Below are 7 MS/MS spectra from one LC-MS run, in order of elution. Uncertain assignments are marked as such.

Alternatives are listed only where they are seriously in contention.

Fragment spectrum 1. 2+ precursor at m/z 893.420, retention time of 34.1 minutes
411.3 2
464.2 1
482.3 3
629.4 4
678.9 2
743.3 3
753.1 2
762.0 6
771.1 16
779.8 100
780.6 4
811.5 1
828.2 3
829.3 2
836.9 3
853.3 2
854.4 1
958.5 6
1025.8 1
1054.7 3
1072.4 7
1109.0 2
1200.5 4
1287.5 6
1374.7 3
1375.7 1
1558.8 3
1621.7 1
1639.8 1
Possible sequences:
- INPSSSQNSQNFATYK (99%)
Formula: C76H116N22O28; Residues whose order the peaks leave open: P3-S4, S9-Q10, F12-A13, T14-Y15
Interpreted peaks: y3 411.3, y5 629.4, y6 743.3, y14-H2O²⁺ 771.1, y14²⁺ 779.8, b8-NH3 811.5, y15²⁺ 836.9, y8 958.5, y9-H2O 1054.7, y9 1072.4, y10 1200.5, y12 1374.7, y14 1558.8, b15-H2O 1621.7, b15 1639.8

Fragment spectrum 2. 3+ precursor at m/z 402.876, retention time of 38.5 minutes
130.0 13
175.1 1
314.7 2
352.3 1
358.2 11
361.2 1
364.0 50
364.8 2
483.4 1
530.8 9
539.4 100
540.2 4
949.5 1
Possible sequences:
- KIGYWS[Dehydrated]EVDK (20%)
- KIGYWSE[Dehydrated]VDK (15%)
- other (65%)
Interpreted peaks under the best match: y1-NH3 130.0, y3 361.2, y6-H2O²⁺ 364.0, b9²⁺ or y9-H2O²⁺ 530.8, y9²⁺ 539.4

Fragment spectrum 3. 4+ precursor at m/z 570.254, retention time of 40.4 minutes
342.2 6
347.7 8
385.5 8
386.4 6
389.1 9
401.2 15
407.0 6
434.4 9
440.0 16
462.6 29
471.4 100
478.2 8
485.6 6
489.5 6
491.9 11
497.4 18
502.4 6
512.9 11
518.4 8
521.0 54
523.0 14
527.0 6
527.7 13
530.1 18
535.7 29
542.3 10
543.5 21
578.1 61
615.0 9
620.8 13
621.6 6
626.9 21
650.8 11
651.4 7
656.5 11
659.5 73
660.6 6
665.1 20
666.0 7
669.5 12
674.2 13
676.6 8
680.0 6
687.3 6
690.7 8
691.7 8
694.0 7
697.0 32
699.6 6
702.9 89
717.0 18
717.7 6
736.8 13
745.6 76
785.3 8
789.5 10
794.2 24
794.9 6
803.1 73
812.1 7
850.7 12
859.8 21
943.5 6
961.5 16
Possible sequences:
- ATLDC[Carbamidomethyl]LN[Deamidated]GDYNVEEGHGKER (95%)
Formula: C93H144N28O37S; Residues whose order the peaks leave open: A1-T2, L3-D4, G15-R20
Interpreted peaks: y6²⁺ 342.2, b4 401.2, y11³⁺ 440.0, y8²⁺ 471.4, y13³⁺ 497.4, y9²⁺ 521.0, y14³⁺ 535.7, y10²⁺ 578.1, y16³⁺ 626.9, y11²⁺ 659.5, b12²⁺ 669.5, b6 674.2, y18³⁺ 702.9, y12²⁺ 717.0, y13²⁺ 745.6, b7 or b14-H2O²⁺ 789.5, y14²⁺ 803.1, y15²⁺ 859.8, b9-H2O 943.5, b9 961.5

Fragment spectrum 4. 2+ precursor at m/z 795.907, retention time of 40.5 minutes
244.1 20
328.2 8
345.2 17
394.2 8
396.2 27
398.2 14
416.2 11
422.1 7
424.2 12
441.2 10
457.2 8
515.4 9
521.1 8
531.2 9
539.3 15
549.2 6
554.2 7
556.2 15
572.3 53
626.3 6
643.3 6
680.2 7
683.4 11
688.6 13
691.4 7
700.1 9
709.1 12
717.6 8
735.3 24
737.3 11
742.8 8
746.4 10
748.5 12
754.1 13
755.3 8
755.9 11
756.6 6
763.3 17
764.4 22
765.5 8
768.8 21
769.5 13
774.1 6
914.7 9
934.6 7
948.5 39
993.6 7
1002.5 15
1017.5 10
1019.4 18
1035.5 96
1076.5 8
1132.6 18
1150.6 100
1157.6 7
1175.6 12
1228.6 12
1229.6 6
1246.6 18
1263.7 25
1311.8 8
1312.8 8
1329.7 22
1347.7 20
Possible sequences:
- VGGNLDSK[Formyl]GYGVATPK (90%)
Formula: C69H111N19O24; Residues whose order the peaks leave open: G2-N4, K8-G9, P15-K16
Interpreted peaks: y2 244.1, b4 or y3-NH3 328.2, y3 345.2, y4-H2O 398.2, y4 416.2, b5-NH3 424.2, b5 441.2, y5 515.4, b6-NH3 539.3, y6-H2O 554.2, b6 556.2, y6 572.3, b7-NH3 626.3, b7 643.3, y7 735.3, y15²⁺ 746.4, y9 948.5, b10-NH3 1002.5, y10-H2O 1017.5, b10 1019.4, y10 1035.5, b11 1076.5, y11-H2O 1132.6, y11 1150.6, b12-H2O 1157.6, b12 1175.6, b13-H2O 1228.6, b13 1246.6, y12 1263.7, b14 1347.7

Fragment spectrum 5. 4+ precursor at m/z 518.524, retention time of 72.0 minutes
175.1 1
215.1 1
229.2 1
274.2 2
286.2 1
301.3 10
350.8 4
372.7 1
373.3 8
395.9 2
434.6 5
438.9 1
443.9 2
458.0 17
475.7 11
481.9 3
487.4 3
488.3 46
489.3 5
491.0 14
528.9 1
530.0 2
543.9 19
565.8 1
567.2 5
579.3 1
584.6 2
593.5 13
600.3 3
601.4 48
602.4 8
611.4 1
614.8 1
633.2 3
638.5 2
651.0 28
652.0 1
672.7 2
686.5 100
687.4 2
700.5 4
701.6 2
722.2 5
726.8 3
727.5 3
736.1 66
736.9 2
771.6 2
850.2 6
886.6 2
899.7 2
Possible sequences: not identified

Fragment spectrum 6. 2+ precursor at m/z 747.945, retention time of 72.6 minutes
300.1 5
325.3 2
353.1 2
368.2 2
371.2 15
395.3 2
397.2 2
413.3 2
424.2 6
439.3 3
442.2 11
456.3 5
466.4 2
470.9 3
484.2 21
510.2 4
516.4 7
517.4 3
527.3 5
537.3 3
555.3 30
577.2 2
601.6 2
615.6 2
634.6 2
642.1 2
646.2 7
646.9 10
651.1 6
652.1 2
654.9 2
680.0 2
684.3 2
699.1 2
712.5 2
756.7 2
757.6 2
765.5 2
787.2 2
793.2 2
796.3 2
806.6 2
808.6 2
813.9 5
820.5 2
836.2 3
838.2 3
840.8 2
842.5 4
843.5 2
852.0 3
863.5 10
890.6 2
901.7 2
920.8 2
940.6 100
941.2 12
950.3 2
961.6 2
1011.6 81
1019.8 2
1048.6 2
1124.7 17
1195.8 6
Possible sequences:
- ADIAIAPLTIT[Formyl]LVR (75%)
- ADIAIAPLT[Formyl]ITLVR (5%)
- other (20%)
Interpreted peaks under the best match: b3 300.1, b4-H2O 353.1, b4 371.2, a5 456.3, y8²⁺ 470.9, b5 484.2, y4 516.4, y4 M+1 517.4, a6 527.3, b6-H2O 537.3, b6 555.3, y8 940.6, y9 1011.6, y10 1124.7, y11 1195.8

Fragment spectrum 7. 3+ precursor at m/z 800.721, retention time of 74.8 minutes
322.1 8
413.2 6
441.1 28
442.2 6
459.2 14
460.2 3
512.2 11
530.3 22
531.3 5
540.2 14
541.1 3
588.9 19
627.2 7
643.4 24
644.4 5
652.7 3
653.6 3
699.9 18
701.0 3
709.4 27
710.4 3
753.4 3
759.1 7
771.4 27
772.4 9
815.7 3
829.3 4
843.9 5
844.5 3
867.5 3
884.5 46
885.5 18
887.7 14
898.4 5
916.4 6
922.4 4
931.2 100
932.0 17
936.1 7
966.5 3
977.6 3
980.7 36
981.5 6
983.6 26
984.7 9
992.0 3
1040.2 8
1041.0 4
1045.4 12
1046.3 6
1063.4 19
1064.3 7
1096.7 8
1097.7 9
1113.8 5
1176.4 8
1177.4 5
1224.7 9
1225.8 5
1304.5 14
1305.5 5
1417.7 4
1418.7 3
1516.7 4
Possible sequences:
- C[Pyro-carbamidomethyl]C[Carbamidomethyl]HVSSDSFIQLVLQLAHFR (75%)
- other (25%)
Interpreted peaks: y2 322.1, a3 413.2, b3 441.1, y3 459.2, y3 M+1 460.2, a4 or y4-H2O 512.2, y4 530.3, y4 M+1 531.3, b4 540.2, b4 M+1 541.1, b10²⁺ 588.9, b5 627.2, y5 643.4, y5 M+1 644.4, b11²⁺ 652.7, y18³⁺ 699.9, b12²⁺ 709.4, y6-H2O 753.4, y6 771.4, y6 M+1 772.4, b7 829.3, y7-NH3 867.5, y7 884.5, y7 M+1 885.5, y15²⁺ 887.7, b8-H2O 898.4, b8 916.4, y16²⁺ 931.2, b16²⁺ 936.1, y8-NH3 966.5, y17²⁺ 980.7, y8 983.6, y8 M+1 984.7, b9-H2O 1045.4, b9-H2O M+1 1046.3, b9 1063.4, b9 M+1 1064.3, y9 1096.7, b10 1176.4, b10 M+1 1177.4, y10 1224.7, y10 M+1 1225.8, b11 1304.5, b11 M+1 1305.5, b12 1417.7, b12 M+1 1418.7, b13 1516.7

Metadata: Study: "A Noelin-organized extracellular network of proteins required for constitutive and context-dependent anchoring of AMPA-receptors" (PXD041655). Species in the dataset: Mus musculus and Rattus norvegicus. The sample: method: Orbitrap Elite, nanoLC-MS/MS, CID top-10, positive; genotype: wild type; treatment: affinity purification with anti-GluA1-4 antibody mix. The protease here was trypsin. Fragmented by CID. The fragment scans are low resolution (about ±0.5 m/z).